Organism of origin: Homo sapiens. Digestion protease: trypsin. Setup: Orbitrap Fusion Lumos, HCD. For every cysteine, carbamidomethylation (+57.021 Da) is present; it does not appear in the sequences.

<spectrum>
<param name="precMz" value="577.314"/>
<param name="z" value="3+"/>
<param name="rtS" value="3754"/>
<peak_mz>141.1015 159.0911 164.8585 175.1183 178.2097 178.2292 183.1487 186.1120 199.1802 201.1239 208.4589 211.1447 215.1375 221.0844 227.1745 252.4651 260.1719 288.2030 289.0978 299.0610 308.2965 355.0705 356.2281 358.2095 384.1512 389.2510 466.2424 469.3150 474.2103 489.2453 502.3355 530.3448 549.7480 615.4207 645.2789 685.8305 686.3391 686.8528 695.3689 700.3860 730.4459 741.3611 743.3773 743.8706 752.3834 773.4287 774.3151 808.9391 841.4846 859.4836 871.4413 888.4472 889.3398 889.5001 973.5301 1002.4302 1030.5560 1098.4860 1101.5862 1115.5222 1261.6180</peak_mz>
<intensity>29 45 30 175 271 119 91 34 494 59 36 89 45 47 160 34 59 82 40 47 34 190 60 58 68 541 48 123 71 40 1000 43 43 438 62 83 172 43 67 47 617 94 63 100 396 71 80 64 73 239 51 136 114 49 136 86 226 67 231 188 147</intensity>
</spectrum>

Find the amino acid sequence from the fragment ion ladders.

Precursor record: m/z 577.314 | charge 3+ | neutral mass 1728.920 Da.

Beginning at water plus a proton (19.018), read the y ions from the C-terminus:
y1 175.1183: +156.1005 = R
y2 288.2030: +113.0847 = L/I
y3 389.2510: +101.0480 = T
y4 502.3355: +113.0845 = L/I
y5 615.4207: +113.0852 = L/I
y6 730.4459: +115.0252 = D
y7 859.4836: +129.0377 = E
y8 973.5301: +114.0465 = N
y9 1030.5560: +57.0259 = G
y10 1101.5862: +71.0302 = A
y11 1261.6180: +160.0318 = C(+57.02)
Beyond the last y ion, up to the whole peptide (MH+): 468.31 = a stretch of undetermined residues

b fragments, read from the N-terminus, starting with one proton (1.007):
b2 227.1745: +226.1672 = tentatively L/I + L/I
b 469.3150: +242.1405 = possibly E + L/I, or K + N (order not shown)
b 700.3860: +231.0710 = possibly A + C(+57.02) (order not shown)
b 871.4413: +171.0553 = possibly G + N (order not shown)
b 1115.5222: +244.0809 = possibly D + E, or M(+15.99) + P (order not shown)

Result: [226.1672 Da][242.1405 Da]CAGNEDLLTLR, incomplete where a mass is shown. Read L as L or I.

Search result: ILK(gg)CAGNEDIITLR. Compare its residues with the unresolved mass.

226.1672 Da is IL, whose residues add up to 226.168.
242.1405 Da is K(gg), whose residues add up to 242.138.
Its calculated mass is 1728.919 Da, and the precursor gives 1728.920.

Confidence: high
Peaks accounted for:
mz,ion
175.1183,y1
288.2030,y2
389.2510,y3
502.3355,y4
615.4207,y5
730.4459,y6
859.4836,y7
973.5301,y8
1030.5560,y9
1101.5862,y10
1261.6180,y11
752.3834,y12²⁺
808.9391,y13²⁺
227.1745,b2
469.3150,b3
700.3860,b5
871.4413,b7
1115.5222,b9
841.4846,y7-H2O
743.3773,y12-H2O²⁺
743.8706,y12-NH3²⁺
1098.4860,b9-NH3
549.7480,b9-NH3²⁺
199.1802,a2
215.1375,IT internal
289.0978,CAG internal
356.2281,LK(gg) internal
474.2103,K(gg)CA internal